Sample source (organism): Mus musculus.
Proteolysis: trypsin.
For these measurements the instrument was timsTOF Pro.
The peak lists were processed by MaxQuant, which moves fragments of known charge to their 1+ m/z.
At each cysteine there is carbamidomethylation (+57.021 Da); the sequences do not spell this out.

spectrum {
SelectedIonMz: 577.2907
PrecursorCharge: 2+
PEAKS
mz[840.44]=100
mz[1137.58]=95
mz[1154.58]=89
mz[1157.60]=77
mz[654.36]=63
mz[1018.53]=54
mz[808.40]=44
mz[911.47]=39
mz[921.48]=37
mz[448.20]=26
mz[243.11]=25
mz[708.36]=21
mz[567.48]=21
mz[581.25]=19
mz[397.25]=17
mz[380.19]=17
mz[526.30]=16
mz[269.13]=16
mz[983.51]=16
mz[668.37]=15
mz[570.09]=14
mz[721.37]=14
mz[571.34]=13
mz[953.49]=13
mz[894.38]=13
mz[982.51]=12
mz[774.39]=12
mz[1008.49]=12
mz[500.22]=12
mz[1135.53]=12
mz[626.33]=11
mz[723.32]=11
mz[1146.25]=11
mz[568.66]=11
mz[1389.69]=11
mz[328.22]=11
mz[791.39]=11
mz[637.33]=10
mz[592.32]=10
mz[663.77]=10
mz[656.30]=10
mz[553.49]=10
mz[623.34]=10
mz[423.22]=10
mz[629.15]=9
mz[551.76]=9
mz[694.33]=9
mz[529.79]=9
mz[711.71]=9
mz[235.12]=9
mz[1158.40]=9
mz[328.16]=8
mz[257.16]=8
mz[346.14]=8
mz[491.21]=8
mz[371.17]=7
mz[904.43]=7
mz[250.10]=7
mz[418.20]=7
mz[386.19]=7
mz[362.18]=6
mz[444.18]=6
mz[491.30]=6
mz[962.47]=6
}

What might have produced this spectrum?
GNAAWQEHLK
Conf.: near certain

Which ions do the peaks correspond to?
397.25 (y3+) | 526.30 (y4+) | 654.36 (y5+) | 840.44 (y6+) | 911.47 (y7+) | 982.51 (y8+) | 243.11 (b3+) | 500.22 (b5+) | 894.38 (b8+) | 637.33 (y5-NH3+) | 380.19 (internal-EHL) | 581.25 (internal-WQEH)

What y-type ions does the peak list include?
y3, y4, y5, y6, y7 and y8.